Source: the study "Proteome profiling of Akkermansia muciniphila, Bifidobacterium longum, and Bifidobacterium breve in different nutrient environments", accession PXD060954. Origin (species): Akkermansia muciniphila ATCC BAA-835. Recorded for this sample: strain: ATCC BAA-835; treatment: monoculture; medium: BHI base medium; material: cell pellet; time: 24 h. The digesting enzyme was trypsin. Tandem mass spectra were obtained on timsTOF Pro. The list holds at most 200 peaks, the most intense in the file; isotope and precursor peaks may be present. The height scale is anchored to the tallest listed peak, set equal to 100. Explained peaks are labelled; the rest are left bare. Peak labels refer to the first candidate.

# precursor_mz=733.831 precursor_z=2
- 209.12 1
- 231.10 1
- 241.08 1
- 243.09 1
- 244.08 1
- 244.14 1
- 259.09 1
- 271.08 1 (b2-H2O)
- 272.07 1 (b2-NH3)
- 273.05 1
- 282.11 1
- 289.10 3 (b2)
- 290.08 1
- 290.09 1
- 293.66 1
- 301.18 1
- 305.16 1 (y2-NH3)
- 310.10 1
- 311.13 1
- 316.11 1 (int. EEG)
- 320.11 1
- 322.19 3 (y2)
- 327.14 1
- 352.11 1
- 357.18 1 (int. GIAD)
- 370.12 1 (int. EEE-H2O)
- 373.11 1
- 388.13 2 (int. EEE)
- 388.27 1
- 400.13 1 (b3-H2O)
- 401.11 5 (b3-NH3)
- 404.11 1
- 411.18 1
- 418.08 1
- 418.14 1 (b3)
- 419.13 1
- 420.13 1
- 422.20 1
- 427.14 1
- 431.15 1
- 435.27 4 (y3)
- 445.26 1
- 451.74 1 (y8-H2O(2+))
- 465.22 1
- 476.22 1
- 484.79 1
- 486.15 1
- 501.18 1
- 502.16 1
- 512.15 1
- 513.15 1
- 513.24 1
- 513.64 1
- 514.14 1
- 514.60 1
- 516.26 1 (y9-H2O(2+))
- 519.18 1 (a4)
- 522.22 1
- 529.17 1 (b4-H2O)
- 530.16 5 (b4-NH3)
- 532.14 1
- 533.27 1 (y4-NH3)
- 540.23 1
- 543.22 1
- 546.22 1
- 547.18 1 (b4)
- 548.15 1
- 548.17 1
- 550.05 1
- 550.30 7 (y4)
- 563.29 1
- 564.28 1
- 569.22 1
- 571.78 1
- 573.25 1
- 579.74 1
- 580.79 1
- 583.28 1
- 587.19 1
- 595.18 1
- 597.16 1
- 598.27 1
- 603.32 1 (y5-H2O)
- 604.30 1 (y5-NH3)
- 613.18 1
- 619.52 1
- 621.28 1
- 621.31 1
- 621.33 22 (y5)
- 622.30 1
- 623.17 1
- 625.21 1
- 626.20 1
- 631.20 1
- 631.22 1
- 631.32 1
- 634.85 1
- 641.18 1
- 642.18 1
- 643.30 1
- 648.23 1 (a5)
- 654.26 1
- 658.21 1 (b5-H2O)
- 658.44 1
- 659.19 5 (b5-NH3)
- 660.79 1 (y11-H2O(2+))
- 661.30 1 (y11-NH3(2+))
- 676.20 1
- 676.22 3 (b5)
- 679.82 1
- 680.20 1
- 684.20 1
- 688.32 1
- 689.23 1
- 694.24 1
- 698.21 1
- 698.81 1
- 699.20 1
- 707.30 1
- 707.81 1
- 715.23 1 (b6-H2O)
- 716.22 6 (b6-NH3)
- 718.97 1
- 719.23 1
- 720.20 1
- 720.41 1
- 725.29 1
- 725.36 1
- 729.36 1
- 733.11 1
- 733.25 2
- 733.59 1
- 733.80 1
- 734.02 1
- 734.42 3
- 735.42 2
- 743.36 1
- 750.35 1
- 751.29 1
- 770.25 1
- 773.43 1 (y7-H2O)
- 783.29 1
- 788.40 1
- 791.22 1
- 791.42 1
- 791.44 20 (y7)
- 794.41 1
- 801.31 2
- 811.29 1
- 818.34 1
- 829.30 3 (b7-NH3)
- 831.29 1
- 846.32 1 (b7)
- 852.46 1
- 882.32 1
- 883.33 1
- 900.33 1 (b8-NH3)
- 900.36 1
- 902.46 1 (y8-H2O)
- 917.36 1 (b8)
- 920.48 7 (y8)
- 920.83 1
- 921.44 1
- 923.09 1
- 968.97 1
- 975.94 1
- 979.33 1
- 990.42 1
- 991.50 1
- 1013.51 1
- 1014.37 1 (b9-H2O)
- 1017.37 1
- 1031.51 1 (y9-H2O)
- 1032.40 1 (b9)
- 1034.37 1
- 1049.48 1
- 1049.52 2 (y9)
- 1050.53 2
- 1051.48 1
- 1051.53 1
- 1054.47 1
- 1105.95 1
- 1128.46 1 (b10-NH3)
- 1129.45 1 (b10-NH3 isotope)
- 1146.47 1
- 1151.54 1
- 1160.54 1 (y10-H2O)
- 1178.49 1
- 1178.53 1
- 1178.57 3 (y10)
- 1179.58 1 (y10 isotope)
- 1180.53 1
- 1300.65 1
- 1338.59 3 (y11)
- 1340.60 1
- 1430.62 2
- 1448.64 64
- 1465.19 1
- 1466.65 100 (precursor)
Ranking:
1) QC(cam)EEEGIADIFR (very high, 99%)
Molecular formula: C61H95N17O23S
Explained intensity: 65%
Backbone bonds with an ion: 9 of 11
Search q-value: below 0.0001
Source protein: 3-isopropylmalate dehydratase large subunit (leuC, B2UPW8)
Measured neutral mass: 1465.647 Da
Residues the ladder does not order: G6-I7, F11-R12